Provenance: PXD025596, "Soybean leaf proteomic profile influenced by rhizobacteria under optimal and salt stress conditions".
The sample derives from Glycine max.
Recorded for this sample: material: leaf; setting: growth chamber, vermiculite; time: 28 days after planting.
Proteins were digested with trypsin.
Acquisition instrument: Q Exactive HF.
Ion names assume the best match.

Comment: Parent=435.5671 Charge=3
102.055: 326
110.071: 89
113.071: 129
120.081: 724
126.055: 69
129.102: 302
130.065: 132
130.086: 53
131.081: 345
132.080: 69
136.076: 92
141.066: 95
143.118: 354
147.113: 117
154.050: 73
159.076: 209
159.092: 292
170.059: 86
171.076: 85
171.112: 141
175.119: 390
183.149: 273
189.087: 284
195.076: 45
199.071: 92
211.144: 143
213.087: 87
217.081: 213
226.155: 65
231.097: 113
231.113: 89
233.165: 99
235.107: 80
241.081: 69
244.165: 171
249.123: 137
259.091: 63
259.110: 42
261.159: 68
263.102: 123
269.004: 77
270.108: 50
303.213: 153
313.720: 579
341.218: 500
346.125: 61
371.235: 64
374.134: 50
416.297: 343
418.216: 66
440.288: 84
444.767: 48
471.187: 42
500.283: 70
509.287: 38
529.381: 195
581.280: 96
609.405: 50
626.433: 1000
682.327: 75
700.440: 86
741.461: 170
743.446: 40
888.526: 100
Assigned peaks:
102.055: Imm-E
120.081: Imm-F
131.081: a2
141.066: b2-H2O
159.076: b2
175.119: y1
183.149: PL-CO internal
189.087: SE-CO internal
199.071: SE-H2O internal
211.144: PL internal
213.087: DP internal
217.081: SE internal
231.097: EE-CO internal
235.107: FD-CO internal
241.081: EE-H2O internal
259.091: EE internal
263.102: FD internal
270.108: b3-H2O
303.213: y2
313.720: y5++
346.125: SEE internal
371.235: y6++
416.297: y3
444.767: y7++
500.283: y8-H2O++
509.287: y8++
529.381: y4
609.405: y5-NH3
626.433: y5
741.461: y6
888.526: y7
Peptide: ASEEFDPLLKR (confidence 99%)
Modifications: none
Chemical formula: C58H93N15O19
Precursor mass error: +1.7 ppm
Explained intensity: 63%
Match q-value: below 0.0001
Measured neutral mass: 1303.679 Da
Order taken from the database: A1-S2